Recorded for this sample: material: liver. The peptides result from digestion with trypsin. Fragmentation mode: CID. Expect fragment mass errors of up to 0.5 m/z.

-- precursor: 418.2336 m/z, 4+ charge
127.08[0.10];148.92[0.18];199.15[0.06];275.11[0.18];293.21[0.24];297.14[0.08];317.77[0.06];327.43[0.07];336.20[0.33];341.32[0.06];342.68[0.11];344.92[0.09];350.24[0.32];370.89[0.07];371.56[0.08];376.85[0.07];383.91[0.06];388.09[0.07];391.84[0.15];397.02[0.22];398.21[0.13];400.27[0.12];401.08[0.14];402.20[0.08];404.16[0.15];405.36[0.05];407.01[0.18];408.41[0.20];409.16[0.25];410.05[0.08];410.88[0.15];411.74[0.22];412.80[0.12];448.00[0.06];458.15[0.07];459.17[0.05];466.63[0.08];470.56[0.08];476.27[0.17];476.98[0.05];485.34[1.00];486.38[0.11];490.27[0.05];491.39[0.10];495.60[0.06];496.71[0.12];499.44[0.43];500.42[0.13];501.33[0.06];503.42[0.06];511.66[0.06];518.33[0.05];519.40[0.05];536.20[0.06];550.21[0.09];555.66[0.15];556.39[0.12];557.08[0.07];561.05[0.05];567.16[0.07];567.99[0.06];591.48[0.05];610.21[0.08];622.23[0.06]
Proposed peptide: LLDSELADALGGLLNR
ID confidence: 0.65
Peak annotations:
199.15 → a2
336.20 → b6^2+